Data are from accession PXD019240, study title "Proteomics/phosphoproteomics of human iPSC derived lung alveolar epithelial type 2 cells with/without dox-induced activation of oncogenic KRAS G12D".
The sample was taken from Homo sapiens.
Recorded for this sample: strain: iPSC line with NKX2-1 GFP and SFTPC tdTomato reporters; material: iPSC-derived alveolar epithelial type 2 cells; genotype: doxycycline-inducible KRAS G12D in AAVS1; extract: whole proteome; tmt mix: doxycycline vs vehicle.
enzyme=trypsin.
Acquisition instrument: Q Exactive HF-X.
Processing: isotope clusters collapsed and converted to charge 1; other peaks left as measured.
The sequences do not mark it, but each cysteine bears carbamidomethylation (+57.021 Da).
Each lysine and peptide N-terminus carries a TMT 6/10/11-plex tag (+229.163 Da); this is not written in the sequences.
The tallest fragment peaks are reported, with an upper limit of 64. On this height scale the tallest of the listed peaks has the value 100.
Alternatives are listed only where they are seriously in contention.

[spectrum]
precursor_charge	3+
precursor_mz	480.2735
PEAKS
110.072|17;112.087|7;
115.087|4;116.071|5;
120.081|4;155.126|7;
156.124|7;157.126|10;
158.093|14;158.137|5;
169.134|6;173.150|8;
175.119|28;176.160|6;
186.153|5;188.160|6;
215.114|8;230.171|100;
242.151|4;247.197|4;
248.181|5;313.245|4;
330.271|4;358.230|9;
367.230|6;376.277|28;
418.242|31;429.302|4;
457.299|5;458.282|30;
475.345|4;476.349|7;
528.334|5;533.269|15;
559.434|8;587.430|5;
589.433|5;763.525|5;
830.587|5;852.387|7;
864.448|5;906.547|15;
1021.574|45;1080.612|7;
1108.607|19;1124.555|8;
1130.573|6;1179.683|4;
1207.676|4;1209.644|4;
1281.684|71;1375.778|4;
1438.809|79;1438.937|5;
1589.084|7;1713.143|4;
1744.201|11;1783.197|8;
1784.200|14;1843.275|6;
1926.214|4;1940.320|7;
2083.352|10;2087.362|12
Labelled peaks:
175.119  y1 +R
418.242  y4 +SVG
533.269  y5 +D
852.387  y8 +GFD
587.430  b1 +K
906.547  b4 +GFD
1021.574  b5 +D
1108.607  b6 +S
1207.676  b7 +V
158.093  y1-17
215.114  y2-17
559.434  a1
763.525  a3
1080.612  a6
1179.683  a7
1438.809  precursor
112.087  immonium R-17
120.081  immonium F
230.171  cleaved tag
Peptide call: KGFDDSVGR (confident, 99%)
Modifications: only the fixed ones; Intensity explained: 50%; Bonds covered: 6 of 8; From protein: Nonsense-mediated mRNA decay factor SMG8 (SMG8, Q8ND04); Position in protein: 425-433; Observed mass: 1437.799 Da